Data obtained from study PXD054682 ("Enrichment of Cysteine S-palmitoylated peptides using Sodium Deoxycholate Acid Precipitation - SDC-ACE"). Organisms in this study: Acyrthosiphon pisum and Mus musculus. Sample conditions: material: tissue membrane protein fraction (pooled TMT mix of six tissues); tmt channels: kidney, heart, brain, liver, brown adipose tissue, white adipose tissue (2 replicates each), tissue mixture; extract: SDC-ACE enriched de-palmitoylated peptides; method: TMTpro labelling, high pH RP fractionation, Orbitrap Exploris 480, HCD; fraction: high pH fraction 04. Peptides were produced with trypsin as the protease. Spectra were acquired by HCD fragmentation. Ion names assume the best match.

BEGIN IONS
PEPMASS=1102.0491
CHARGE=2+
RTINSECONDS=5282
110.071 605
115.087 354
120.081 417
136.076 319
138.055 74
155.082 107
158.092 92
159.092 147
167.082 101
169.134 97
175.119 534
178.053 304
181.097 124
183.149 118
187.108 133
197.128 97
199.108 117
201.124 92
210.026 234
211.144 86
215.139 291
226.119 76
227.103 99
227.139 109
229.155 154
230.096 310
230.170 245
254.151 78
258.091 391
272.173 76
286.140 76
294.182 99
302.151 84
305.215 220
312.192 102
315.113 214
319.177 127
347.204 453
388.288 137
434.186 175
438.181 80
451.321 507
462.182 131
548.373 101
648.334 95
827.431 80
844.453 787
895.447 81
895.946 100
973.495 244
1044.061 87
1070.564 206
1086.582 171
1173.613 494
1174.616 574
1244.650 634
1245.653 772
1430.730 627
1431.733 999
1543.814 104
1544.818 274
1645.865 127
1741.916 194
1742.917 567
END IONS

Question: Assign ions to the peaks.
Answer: y_1 +R 175.12, y_3 +TA 347.20, y_6 +SVD 648.33, y_8 +PV 844.45, y_9 +E 973.50, y_10 +L 1086.58, y_11 +S 1173.61, y_12 +A 1244.65, y_13 +W 1430.73, y_14 +L 1543.81, y_16 +PT 1741.92, b_3 +FGP 302.15, b_4 +C(cam) 462.18, y_1-NH3 158.09, y_8-NH3 827.43, a_4 434.19, internal PTL-H2O 294.18, internal PTL 312.19, internal GPC(cam) 315.11, imm(F) 120.08, imm(W) 159.09, y_11+i 1174.62, y_12+i 1245.65, y_13+i 1431.73

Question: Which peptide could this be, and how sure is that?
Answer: FGPC(cam)PTLWASLEPVSVDTAR
Est. probability: 99%

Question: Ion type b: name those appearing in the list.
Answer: b3 and b4.

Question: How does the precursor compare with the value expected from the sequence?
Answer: Error +2.6 ppm vs. calculated m/z 1102.0462.

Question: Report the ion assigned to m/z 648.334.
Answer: m/z 648.334 is y_6: the last 6 residues (SVDTAR), charge 1+.

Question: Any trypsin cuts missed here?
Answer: None were missed.